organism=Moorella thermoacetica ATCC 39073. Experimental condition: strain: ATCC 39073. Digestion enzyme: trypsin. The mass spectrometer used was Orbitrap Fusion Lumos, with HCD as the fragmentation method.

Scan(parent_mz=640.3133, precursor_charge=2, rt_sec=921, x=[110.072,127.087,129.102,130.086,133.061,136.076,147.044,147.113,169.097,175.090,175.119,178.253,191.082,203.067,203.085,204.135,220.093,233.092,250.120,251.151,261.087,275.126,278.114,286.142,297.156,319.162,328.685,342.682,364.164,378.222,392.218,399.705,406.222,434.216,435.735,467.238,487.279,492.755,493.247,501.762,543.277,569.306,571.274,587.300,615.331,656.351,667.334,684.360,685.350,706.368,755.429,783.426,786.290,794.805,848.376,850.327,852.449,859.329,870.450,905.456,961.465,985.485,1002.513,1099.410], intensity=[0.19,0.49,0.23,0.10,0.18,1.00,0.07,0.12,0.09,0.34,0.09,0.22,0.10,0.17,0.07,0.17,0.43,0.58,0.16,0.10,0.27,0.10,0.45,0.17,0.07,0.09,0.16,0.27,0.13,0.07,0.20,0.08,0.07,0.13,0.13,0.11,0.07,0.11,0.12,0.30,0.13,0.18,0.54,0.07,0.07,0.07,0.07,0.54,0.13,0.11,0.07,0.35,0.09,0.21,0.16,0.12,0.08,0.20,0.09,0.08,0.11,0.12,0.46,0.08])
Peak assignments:
mz,ion
133.06,y1 +N
220.09,y2 +S
319.16,y3 +V
569.31,y5 +HI
706.37,y6 +H
905.46,y8 +AQ
1002.51,y9 +P
501.76,y9²⁺
278.11,b2 +YN
848.38,b7
961.47,b8 +I
203.07,y2-NH3
985.49,y9-NH3
492.76,y9-H2O²⁺
493.25,y9-NH3²⁺
261.09,b2-NH3
250.12,a2
297.16,int. PAQ
434.22,int. PAQH
487.28,int. HHIV
571.27,int. PAQHH
684.36,int. PAQHHI
110.07,immonium H
136.08,immonium Y
Candidate: YNPAQHHIVSN 99%
Modifications: none
Molecular formula: C56H82N18O17
Calculated monoisotopic mass: 1278.6105 Da
Matched intensity: 50%
Bonds covered: 8 of 10
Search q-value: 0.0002
From protein: Glyceraldehyde-3-phosphate dehydrogenase (Moth_0262, Q2RLU2)
Location: 139-149
Order taken from the database: Y1-N2, A4-Q5